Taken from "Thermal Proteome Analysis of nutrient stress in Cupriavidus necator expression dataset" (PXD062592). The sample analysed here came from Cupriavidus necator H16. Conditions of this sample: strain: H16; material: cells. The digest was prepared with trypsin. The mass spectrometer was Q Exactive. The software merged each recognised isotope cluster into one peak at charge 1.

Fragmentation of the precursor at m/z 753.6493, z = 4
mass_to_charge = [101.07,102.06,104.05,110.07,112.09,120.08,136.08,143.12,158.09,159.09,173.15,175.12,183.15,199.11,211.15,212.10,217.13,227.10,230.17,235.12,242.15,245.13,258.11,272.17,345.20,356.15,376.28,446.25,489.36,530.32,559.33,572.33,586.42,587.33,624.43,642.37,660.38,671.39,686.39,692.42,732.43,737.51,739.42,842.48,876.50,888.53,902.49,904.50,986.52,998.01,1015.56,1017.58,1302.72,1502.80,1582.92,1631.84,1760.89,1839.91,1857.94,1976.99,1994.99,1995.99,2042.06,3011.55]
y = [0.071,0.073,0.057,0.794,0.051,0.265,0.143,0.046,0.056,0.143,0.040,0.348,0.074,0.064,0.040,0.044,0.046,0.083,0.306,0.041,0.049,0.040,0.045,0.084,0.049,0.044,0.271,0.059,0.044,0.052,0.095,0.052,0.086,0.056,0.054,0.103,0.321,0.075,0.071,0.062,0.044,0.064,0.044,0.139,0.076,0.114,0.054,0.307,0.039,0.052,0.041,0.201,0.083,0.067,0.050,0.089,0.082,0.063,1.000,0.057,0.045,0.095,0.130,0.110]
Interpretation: [TMT6plex]-DTLTPFLHPEEAEWLDRLTTIER [firm]
Elemental formula: C133[13C]4H212N33[15N]O42
Matched intensity: 71%
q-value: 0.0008
From protein: RsmB/NOP family class I SAM-dependent RNA methyltransferase (sun1, Q0K7A5)
Location: 132-154
Organism: Cupriavidus necator
Measured neutral mass: 3010.568 Da
Stretches of unproven order: P5-F6, A12-E13, W14-D16, L18-E22
Peaks accounted for: {"E immonium": 102.06, "H immonium": 110.07, "R-NH3 immonium": 112.09, "F immonium": 120.08, "y1-NH3": 158.09, "W immonium": 159.09, "y1": 175.12, "internal-TP": 199.11, "internal-PF-CO": 217.13, "internal-PE": 227.10, "tag ion": 230.17, "internal-HP": 235.12, "internal-PF": 245.13, "b1": 345.20, "internal-PEE": 356.15, "b2": 446.25, "b3": 559.33, "b4-H2O": 642.37, "b4": 660.38, "y6": 732.43, "b5-H2O": 739.42, "a6": 876.50, "y7": 888.53, "b6": 904.50, "y8-NH3": 986.52, "y16++": 998.01, "b7": 1017.58, "y10": 1302.72, "y12": 1502.80, "y13": 1631.84, "y14": 1760.89, "y15": 1857.94, "y16-H2O": 1976.99, "y16": 1994.99, "y16 isotope": 1995.99}